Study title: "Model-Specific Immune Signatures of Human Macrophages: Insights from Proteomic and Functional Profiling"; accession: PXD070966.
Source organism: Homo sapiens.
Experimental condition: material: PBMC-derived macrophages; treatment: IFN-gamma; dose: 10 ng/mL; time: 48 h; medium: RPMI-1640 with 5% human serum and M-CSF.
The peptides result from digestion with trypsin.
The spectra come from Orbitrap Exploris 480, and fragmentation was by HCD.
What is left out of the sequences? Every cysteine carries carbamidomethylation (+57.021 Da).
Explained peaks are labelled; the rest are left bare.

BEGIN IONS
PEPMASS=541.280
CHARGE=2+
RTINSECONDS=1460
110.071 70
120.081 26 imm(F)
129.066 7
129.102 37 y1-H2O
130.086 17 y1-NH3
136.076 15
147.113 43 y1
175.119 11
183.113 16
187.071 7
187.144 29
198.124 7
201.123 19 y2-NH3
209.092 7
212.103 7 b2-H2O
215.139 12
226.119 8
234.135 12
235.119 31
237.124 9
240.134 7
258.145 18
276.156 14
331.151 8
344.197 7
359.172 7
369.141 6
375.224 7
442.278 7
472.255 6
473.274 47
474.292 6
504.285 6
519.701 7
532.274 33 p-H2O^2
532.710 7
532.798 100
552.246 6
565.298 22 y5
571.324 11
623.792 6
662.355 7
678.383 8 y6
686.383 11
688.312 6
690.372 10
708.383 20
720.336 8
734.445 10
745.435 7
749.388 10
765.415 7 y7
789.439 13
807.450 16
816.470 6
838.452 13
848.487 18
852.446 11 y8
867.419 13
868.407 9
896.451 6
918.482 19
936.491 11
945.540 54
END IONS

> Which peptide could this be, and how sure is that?
1. QTSSIFEAAK [99%]
Probable second peptide in the scan: HPNFLVVEK, 2+, precursor 541.80. Ions: b2 at 235.119, y2 at 276.156, y3 at 375.224, y4 at 474.292, b6 at 708.383, y6 at 734.445, b7 at 807.450, y7 at 848.487, b8 at 936.491, y8 at 945.540